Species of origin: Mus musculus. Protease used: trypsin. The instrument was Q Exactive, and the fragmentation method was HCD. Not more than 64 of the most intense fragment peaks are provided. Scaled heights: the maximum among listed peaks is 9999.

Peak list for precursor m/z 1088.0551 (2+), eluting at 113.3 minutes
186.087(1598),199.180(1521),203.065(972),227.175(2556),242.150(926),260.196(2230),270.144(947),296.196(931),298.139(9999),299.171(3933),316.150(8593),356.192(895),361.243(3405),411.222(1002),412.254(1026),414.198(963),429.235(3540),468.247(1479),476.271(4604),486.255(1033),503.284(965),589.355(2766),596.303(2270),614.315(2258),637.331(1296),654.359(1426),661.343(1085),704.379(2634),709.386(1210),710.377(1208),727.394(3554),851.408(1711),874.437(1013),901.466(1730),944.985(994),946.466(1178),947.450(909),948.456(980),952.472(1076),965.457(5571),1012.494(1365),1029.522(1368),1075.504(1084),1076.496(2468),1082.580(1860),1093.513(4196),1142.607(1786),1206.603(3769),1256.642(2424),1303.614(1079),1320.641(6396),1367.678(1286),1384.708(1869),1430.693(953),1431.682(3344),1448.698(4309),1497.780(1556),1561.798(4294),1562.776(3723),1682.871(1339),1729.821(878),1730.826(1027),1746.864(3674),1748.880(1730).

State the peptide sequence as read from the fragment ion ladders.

The precursor ion at m/z 1088.0551 carries charge 2+, so its neutral mass is 2174.096 Da.

Beginning at water plus a proton (19.018), read the y ions from the C-terminus:
y2 260.196: +241.178 = a gap that fits K + L/I (order open)
y3 361.243: +101.047 = T
y4 476.271: +115.028 = D
y5 589.355: +113.084 = L/I
y6 704.379: +115.024 = D
y7 851.408: +147.029 = M(+15.99)
y8 965.457: +114.049 = N
y9 1093.513: +128.056 = Q
y10 1206.603: +113.090 = L/I
y11 1320.641: +114.038 = N
y12 1448.698: +128.057 = Q
y13 1561.798: +113.100 = L/I
y15 1746.864: +185.066 = a gap that fits A + N, or G + Q (order open)
From the final y ion to the full peptide (MH+): 428.24 = a stretch of undetermined residues

b series | from N-terminus | start H+ (1.007):
b2 203.065: +202.058 = a gap that fits A + M, or D + S (order open)
b3 316.150: +113.085 = L/I
b4 429.235: +113.085 = L/I
b5 486.255: +57.020 = G
b6 614.315: +128.060 = Q
b7 727.394: +113.079 = L/I
b? 1082.580: +355.186 = a stretch of undetermined residues

Combined: (202.058 Da)LLGQLQNLQNM[Oxidation]DLDT(241.178 Da). These steps give only the mass of each gap. Any L could be I.

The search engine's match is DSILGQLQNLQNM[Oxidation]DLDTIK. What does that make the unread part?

202.058 Da is DS, whose residues add up to 202.059.
241.178 Da is IK, whose residues add up to 241.179.
Whole peptide: calculated 2174.089 Da, measured 2174.096.

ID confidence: very high, 99%
Fragment assignments: 186.087 internal-GQ, 199.180 internal-IL-CO, 203.065 b2, 227.175 internal-IL, 242.150 internal-QL, 260.196 y2, 298.139 b3-H2O, 299.171 internal-LGQ, 316.150 b3, 356.192 internal-LQN, 361.243 y3, 411.222 b4-H2O, 412.254 internal-ILGQ, 429.235 b4, 468.247 b5-H2O, 476.271 y4, 486.255 b5, 589.355 y5, 596.303 b6-H2O, 614.315 b6, 704.379 y6, 709.386 b7-H2O, 710.377 b7-NH3, 727.394 b7, 851.408 y7, 901.466 y8-CH4SO, 947.450 y8-H2O, 948.456 y8-H2O M+1, 952.472 b9-NH3, 965.457 y8, 1029.522 y9-CH4SO, 1075.504 y9-H2O, 1076.496 y9-NH3, 1082.580 b10, 1093.513 y9, 1142.607 y10-CH4SO, 1206.603 y10, 1256.642 y11-CH4SO, 1303.614 y11-NH3, 1320.641 y11, 1384.708 y12-CH4SO, 1430.693 y12-H2O, 1431.682 y12-NH3, 1448.698 y12, 1497.780 y13-CH4SO, 1561.798 y13, 1682.871 y15-CH4SO, 1729.821 y15-NH3, 1730.826 y15-NH3 M+1, 1746.864 y15